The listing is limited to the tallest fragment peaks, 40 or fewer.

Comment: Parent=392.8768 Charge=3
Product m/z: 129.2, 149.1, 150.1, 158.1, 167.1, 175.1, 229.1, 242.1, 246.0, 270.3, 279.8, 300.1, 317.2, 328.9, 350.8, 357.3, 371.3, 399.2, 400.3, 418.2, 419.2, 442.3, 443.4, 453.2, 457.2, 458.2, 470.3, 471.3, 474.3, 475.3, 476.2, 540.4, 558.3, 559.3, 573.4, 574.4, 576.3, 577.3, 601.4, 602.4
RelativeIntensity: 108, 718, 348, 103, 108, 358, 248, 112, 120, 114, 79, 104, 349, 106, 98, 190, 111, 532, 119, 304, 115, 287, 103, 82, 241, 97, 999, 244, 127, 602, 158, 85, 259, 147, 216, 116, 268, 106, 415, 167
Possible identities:
  RIEAMTGTAAR	confident, 99%
Modified residues: none
Calculated mass: 1175.6081 Da
Precursor error: +0.4 ppm
Explained intensity: 63%
Bonds covered: 8 of 10
Protein match: Alanine--tRNA ligase (alaS, A9W5Y4)
Residues: 709-719
Neutral mass: 1175.609 Da
Residues whose order the peaks leave open: R1-E3
Annotation:
470.3  b4
475.3  y5
399.2  b3
601.4  b5
175.1  y1
317.2  y3
418.2  y4
576.3  y6
229.1  y2-NH3 or y5-H2O++
471.3  b4 M+1
457.2  b9-H2O++ or y5-H2O
602.4  b5 M+1
476.2  y5 M+1
246.0  y2
400.3  b3 M+1
419.2  y4 M+1
242.1  a2
371.3  b7-H2O++ or a3
577.3  y6 M+1
453.2  b4-NH3
279.8  y6-H2O++

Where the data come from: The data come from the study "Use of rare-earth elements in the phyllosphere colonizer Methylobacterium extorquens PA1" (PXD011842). Sampled organism(s): Methylorubrum extorquens PA1. Sample details: strain: PA1; material: bacterial cells. The sample was digested using trypsin. Mass spectrometer: Orbitrap Fusion. Fragmentation method: HCD. Fragment tolerance: 0.5 m/z.